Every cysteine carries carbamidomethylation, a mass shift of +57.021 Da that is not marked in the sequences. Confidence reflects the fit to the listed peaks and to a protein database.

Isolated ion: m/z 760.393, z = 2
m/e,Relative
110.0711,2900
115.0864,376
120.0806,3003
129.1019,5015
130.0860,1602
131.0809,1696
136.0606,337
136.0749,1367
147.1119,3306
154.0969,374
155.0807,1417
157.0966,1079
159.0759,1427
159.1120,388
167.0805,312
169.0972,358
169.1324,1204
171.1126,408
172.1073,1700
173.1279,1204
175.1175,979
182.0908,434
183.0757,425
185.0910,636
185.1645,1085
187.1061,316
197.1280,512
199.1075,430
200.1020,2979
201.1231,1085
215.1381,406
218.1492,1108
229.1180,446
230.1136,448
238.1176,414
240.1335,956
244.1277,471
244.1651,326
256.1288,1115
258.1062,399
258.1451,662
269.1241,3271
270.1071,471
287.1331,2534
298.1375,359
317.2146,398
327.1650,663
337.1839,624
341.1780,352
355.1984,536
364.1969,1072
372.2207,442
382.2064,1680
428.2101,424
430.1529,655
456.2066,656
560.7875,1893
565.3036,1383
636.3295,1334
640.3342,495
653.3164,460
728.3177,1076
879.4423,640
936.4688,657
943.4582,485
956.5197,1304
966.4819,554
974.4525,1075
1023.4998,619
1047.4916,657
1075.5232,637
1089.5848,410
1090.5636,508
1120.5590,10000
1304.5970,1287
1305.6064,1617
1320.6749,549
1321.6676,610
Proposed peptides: {"QASLPGSGSVAGDFVK": "very strong, 99%"}
Modifications: none
Elemental formula: C66H106N18O23
Monoisotopic mass: 1518.7678 Da
Matched intensity: 63%
Bond coverage: 9 of 15
Protein match: non-specific serine/threonine protein kinase (WNK2, F6RC61)
Position in protein: 1838-1853
Protein's organism: Macaca mulatta
Measured neutral mass: 1518.771 Da
Order not fixed by the main ion series: Q1-A2, G8-V10, G12-V15
Peak assignments:
mz,ion
147.1119,y1
565.3036,y5
636.3295,y6
879.4423,y9
966.4819,y10
1023.4998,y11
1120.5590,y12
560.7875,y12 2+
1320.6749,y14
200.1020,b2
287.1331,b3
129.1019,y1-H2O
130.0860,y1-NH3
182.0908,b2-H2O
183.0757,b2-NH3
269.1241,b3-H2O
270.1071,b3-NH3
382.2064,b4-H2O
172.1073,a2
131.0809,AS-CO internal
155.0807,PG internal
159.0759,AS internal
159.1120,SV-CO internal
169.0972,SV-H2O internal
171.1126,VA internal
173.1279,SL-CO internal
187.1061,SV internal
201.1231,SL internal
240.1335,SVA-H2O internal
244.1277,GSV internal
258.1451,SVA internal
355.1984,SLPG internal
120.0806,immonium F
1321.6676,y14 iso1

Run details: Species listed for the study: Macaca mulatta and Rattus norvegicus. Sample details: material: dorsolateral prefrontal cortex; time: 15.5 years of age; age group: young; extract: heat-stable fraction, total lysate (unenriched). Proteins were digested with trypsin. The measurements were made on Q Exactive.